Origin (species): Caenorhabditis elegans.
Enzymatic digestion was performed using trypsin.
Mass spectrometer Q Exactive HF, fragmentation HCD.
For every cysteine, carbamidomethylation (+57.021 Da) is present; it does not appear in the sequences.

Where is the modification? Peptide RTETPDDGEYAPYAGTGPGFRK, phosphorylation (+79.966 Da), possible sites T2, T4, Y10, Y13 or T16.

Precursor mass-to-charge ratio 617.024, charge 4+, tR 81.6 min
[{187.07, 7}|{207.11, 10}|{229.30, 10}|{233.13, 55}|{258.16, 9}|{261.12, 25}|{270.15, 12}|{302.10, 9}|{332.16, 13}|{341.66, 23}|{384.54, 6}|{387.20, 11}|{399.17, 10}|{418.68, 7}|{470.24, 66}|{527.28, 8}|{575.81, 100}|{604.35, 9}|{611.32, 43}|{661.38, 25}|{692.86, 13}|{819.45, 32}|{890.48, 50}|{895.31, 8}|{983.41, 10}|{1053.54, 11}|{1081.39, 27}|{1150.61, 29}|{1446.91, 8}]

What is seen for b2 at 258.16 and b3 at 387.20 fits T4 and does not fit T2. For y13++ at 692.86, b7 at 895.31 and b9 at 1081.39, T4 gives a match and placement on Y10 gives none. The observation of y11++ at 575.81, y12++ at 611.32 and y11 at 1150.61 is consistent with T4 and inconsistent with Y13. The modification lies on T4, hence RTET(ph)PDDGEYAPYAGTGPGFRK.

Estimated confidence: very strong
What each peak is:
187.07,internal GE
233.13,internal PY-CO
258.16,b2
261.12,internal PY
302.10,internal DGE
332.16,internal YAP
341.66,b6-H3PO4++
387.20,b3
399.17,b7-H3PO4++
470.24,b4-H3PO4
527.28,y10++
575.81,y11++
604.35,y5
611.32,y12++
661.38,y6
692.86,y13++
819.45,y8
890.48,y9
895.31,b7
983.41,b9-H3PO4
1053.54,y10
1081.39,b9
1150.61,y11